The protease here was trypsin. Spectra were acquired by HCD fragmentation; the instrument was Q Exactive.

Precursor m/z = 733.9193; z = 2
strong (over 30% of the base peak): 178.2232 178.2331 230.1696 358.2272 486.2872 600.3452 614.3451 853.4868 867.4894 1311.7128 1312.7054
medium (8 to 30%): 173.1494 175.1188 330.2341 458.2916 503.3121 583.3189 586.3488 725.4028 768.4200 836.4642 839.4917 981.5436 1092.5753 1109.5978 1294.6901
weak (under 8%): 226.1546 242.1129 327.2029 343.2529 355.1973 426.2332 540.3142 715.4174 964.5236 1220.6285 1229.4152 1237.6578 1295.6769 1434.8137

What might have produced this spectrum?
(tmt)-QQQPGVPGSLAR (99%)

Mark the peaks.
ion	m/z
y1	175.12
y6	600.35
y9	853.49
y10	981.54
y11	1109.60
b1	358.23
b2	486.29
b3	614.35
b5	768.42
b6	867.49
y6-NH3	583.32
y9-NH3	836.46
y11-NH3	1092.58
a1	330.23
a2	458.29
a3	586.35
a6	839.49
precursor-NH3++	725.40
PGS internal	242.11
PGSL internal	355.20
PGSLA internal	426.23
cleaved tag	230.17

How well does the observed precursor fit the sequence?
Calc. m/z 733.9175, error +2.5 ppm.

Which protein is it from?
Protein Niban 1 (Niban1, Q9ESN0), residues 625 to 636.

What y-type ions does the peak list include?
y1, y6, y9, y10 and y11.

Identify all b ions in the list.
b1, b2, b3, b5 and b6.